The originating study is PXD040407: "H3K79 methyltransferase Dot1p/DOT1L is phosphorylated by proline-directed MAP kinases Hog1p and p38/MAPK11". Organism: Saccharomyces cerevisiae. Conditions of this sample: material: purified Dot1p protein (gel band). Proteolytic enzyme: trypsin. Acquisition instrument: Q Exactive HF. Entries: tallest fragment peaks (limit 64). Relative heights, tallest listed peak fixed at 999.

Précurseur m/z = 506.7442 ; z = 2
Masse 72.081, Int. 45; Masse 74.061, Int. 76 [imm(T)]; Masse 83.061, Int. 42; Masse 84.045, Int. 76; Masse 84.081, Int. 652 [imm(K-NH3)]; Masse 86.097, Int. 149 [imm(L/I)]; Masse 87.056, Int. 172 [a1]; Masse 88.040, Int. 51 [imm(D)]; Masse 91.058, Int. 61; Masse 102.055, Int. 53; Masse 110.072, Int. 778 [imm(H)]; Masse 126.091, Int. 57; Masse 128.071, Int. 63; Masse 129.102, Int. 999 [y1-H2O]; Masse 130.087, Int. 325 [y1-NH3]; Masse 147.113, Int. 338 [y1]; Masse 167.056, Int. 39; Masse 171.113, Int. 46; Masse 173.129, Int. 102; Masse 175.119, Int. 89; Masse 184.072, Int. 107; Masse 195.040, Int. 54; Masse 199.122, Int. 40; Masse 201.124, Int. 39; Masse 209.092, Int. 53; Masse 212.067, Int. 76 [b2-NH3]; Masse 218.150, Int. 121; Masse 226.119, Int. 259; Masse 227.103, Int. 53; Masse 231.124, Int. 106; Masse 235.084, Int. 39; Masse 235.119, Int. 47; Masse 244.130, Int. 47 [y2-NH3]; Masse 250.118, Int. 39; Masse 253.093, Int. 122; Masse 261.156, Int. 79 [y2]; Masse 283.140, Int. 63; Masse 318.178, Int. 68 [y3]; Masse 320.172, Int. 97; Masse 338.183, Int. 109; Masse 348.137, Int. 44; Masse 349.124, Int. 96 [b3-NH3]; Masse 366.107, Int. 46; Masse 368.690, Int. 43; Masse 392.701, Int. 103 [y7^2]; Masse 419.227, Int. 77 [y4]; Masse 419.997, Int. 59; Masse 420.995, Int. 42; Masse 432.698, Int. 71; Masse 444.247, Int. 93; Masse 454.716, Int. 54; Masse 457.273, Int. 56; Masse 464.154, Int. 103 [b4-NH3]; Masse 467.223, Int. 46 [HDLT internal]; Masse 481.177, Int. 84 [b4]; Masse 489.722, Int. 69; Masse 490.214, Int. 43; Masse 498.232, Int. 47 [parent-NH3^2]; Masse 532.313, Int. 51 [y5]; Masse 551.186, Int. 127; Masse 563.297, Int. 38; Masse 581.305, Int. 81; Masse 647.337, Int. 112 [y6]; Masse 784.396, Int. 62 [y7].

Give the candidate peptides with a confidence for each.
NNHDLTGNK (confident, 99%)

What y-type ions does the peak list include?
y1, y2, y3, y4, y5, y6 and y7.

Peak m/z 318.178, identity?
The m/z 318.178 peak is y3, meaning the last 3 residues (GNK), charge 1+.

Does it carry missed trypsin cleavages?
No missed cleavages.